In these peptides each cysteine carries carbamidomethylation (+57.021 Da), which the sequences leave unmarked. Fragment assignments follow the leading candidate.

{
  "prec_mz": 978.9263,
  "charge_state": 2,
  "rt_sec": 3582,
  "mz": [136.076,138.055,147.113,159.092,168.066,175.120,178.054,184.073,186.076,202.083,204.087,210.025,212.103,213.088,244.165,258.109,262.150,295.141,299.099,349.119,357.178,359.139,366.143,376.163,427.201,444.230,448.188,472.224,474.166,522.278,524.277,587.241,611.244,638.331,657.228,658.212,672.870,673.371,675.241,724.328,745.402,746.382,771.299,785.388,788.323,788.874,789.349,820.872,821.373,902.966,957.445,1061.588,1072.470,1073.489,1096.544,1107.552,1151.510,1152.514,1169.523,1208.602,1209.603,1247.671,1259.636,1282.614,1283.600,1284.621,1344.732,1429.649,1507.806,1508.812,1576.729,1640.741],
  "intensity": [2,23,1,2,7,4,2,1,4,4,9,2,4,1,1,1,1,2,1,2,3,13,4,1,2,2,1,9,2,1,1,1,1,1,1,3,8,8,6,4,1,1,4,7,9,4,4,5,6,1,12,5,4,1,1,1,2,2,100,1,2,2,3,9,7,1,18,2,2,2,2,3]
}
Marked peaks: 175.120 [y1 +R] | 524.277 [y4 +SYV] | 638.331 [y5 +N] | 785.388 [y6 +F] | 957.445 [y8 +GD] | 1072.470 [y9 +D] | 1169.523 [y10 +P] | 1282.614 [y11 +I] | 1429.649 [y12 +M(+15.99)] | 1640.741 [y14 +PN] | 820.872 [y14^2] | 202.083 [b2 +NS] | 675.241 [b6] | 788.323 [b7 +I] | 1151.510 [y10-H2O] | 788.874 [y14-CH4SO^2] | 184.073 [b2-H2O] | 299.099 [b3-H2O] | 611.244 [b6-CH4SO] | 657.228 [b6-H2O] | 658.212 [b6-NH3] | 724.328 [b7-CH4SO] | 771.299 [b7-NH3] | 212.103 [int PN] | 213.088 [int DP] | 359.139 [int PNM(+15.99)] | 472.224 [int PNM(+15.99)I] | 474.166 [int DPNM(+15.99)] | 136.076 [imm(Y)] | 821.373 [y14^2 isotope] | 1152.514 [y10-H2O isotope]
Likeliest peptide: NSDPNM(+15.99)IPDGDFNSYVR, probability 99%
Calculated monoisotopic mass: 1955.8320 Da | Explained intensity: 61% | Bonds covered: 11 of 16 | Cleavage: one end was not made by the enzyme | Order not shown by the fragments: N1-S2, P4-N5, G10-D11, S14-V16

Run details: Origin (species): Homo sapiens. Conditions of this sample: material: depleted plasma; time: baseline; treatment: none (pre-treatment); clinical group: axial spondyloarthritis, responder. Protein cleavage by trypsin. Which instrument? Q Exactive HF.